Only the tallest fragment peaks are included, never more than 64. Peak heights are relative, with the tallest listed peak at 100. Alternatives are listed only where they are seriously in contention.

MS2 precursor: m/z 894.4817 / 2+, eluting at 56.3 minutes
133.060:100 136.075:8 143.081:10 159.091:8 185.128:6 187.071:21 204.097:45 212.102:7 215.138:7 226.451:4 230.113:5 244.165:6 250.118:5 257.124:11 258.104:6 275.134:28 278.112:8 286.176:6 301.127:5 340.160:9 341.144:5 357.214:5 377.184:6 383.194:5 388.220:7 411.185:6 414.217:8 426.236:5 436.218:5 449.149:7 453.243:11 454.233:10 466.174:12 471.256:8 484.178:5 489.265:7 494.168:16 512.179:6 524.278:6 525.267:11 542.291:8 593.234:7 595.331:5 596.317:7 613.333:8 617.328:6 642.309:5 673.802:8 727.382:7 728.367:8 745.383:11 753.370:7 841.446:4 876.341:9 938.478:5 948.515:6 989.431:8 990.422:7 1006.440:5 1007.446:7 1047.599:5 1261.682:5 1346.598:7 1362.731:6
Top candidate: PGVTATDVVLTVTDMLR
Confidence in the match: fair, 70%
Neutral mass: 1786.949 Da
Identified fragments: y8 at 948.515 | y9 at 1047.599 | y11 at 1261.682 | y12 at 1362.731 | b5 at 426.236 | b7 at 642.309

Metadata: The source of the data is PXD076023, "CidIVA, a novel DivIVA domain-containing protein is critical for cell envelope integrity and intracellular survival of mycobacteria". Experimental condition: organism: Mycobacterium smegmatis; material: cell lysate immunoprecipitate; treatment: anti-FLAG pull-down; time: 12 h growth. Protein digestion was performed with trypsin. Measured on orbitrap (HCD).